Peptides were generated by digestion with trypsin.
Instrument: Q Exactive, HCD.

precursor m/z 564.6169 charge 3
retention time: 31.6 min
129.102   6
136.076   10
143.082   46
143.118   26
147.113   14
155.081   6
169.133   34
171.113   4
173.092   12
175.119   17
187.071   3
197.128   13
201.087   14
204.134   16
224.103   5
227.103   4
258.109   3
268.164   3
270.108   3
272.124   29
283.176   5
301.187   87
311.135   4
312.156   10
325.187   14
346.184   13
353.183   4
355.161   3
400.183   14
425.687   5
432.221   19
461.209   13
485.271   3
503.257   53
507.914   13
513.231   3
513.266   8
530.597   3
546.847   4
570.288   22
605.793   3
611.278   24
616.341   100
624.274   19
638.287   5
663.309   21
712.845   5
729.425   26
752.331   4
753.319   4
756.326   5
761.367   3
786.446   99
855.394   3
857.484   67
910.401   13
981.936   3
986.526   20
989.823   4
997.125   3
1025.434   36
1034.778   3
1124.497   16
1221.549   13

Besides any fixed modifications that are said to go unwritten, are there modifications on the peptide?
Modifications to report: none.

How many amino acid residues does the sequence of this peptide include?
17 amino acid residues.

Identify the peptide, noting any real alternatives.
{"GLPVDASNPRDPGDPGK": "almost certain, 99%"}

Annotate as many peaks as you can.
y1: 147.113
y2: 204.134
y3: 301.187
y6: 570.288
y12^2: 605.793
y13^2: 663.309
y14^2: 712.845
y15^2: 761.367
y15^3: 507.914
b2: 171.113
b3: 268.164
y1-18: 129.102
y3-18: 283.176
a2: 143.118
Likely also present: AAEAGILAQER, 2+, precursor 564.80. Ions: b2 143.082, y1 175.119, b3 272.124, b5 400.183, y3 432.221, y4 503.257, b6 513.266, y5 616.341, y6 729.425, y7 786.446, y8 857.484, y9 986.526